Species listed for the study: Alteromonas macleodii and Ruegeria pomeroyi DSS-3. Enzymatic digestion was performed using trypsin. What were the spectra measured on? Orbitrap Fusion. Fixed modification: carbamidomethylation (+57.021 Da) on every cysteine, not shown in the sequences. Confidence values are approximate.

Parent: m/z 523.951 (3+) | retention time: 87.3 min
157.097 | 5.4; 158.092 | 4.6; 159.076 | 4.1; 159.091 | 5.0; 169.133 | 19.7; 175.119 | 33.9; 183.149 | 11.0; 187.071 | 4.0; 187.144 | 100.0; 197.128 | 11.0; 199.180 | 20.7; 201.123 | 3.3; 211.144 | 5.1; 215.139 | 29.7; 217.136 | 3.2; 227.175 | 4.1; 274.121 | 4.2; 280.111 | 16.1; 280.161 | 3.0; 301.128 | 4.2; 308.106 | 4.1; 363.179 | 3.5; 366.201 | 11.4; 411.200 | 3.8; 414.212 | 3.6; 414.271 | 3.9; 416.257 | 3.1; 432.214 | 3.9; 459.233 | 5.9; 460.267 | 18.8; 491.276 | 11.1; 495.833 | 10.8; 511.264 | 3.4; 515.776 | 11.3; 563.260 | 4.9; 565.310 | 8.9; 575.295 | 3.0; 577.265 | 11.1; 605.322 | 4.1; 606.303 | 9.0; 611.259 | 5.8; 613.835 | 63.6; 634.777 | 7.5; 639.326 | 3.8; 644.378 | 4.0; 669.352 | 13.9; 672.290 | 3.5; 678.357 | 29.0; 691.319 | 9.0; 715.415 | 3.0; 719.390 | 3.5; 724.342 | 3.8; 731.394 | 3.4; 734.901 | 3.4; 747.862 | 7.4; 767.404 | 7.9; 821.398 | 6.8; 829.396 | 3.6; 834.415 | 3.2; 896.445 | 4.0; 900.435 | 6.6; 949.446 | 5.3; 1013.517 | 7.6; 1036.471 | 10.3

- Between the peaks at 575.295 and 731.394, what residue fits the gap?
  The residue mass of arginine (R) is 156.101, which matches the gap of 156.099.

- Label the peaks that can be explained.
  175.119 -> y1+ +R; 460.267 -> y3+ +WV; 575.295 -> y4+ +D; 731.394 -> y5+ +R; 366.201 -> y5++; 459.233 -> y7++ +AD; 515.776 -> y8++ +L; 565.310 -> y9++ +V; 613.835 -> y10++ +P; 678.357 -> y11++ +E; 734.901 -> y12++ +L; 215.139 -> b2+ +TL; 158.092 -> y1-NH3+; 829.396 -> y6-NH3+; 900.435 -> y7-NH3+; 1013.517 -> y8-NH3+; 605.322 -> y10-NH3++; 669.352 -> y11-H2O++; 197.128 -> b2-H2O+; 187.144 -> a2+; 159.076 -> int. AD-CO; 187.071 -> int. AD; 159.091 -> imm. W

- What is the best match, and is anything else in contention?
  TLEPVLADRDWVR
Estimated probability: 99%
Probable co-eluting peptide: LICFSDDLDGMRK (3+, m/z 523.92): 227.175 -> b2+; 491.276 -> y4+; 606.303 -> y5+; 719.390 -> y6+; 834.415 -> y7+; 949.446 -> y8+; 1036.471 -> y9+